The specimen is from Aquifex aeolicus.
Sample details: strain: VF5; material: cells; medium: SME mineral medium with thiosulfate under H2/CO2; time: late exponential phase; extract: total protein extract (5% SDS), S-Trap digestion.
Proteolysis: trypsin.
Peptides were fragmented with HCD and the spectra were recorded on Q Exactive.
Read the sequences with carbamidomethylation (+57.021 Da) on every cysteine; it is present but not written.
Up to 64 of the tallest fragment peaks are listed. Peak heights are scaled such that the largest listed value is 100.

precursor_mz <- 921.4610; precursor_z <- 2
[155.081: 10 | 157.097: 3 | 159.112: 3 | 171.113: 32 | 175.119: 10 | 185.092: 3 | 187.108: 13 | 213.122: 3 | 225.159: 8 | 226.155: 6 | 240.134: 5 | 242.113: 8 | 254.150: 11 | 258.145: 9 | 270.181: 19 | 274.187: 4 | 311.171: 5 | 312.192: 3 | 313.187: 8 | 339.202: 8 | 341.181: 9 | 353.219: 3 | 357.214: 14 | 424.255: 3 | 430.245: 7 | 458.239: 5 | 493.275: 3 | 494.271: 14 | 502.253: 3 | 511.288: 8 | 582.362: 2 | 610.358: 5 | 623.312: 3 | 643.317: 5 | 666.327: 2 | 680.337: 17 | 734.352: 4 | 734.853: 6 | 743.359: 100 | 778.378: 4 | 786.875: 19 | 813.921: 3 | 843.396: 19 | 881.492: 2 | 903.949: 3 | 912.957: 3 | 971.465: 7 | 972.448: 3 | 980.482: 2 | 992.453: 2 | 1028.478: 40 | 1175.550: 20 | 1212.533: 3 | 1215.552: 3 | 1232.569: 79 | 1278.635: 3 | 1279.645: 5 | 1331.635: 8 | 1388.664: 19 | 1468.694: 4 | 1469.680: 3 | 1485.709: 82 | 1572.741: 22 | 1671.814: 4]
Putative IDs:
1) VAVSPGVGFGQYGEGYVR: very strong
Chemical formula: C84H124N22O25
Intensity explained: 89%
Backbone bonds with an ion: 15 of 17
Neutral mass: 1840.907 Da
Assignments:
743.359,y14++
1485.709,y14
1232.569,y11
1028.478,y9
171.113,b2
1572.741,y15
1175.550,y10
786.875,y15++
1388.664,y13
843.396,y7
270.181,b3
680.337,y6
357.214,b4
494.271,y4
187.108,internal VS
254.150,internal PGV
155.081,internal PG
175.119,y1
258.145,internal AVS
341.181,internal VSPG
242.113,internal SPG
1331.635,y12
339.202,b4-H2O
511.288,b6
971.465,y8
734.853,y14-NH3++
311.171,internal PGVG
240.134,internal AVS-H2O
458.239,internal PGVGF
610.358,b7
734.352,y14-H2O++
274.187,y2
1468.694,y14-NH3
1671.814,y16
493.275,b6-H2O
1215.552,y11-NH3
157.097,internal GV
623.312,y5
912.957,prec-NH3++
185.092,internal SP
159.112,internal VS-CO
666.327,y12++
582.362,a7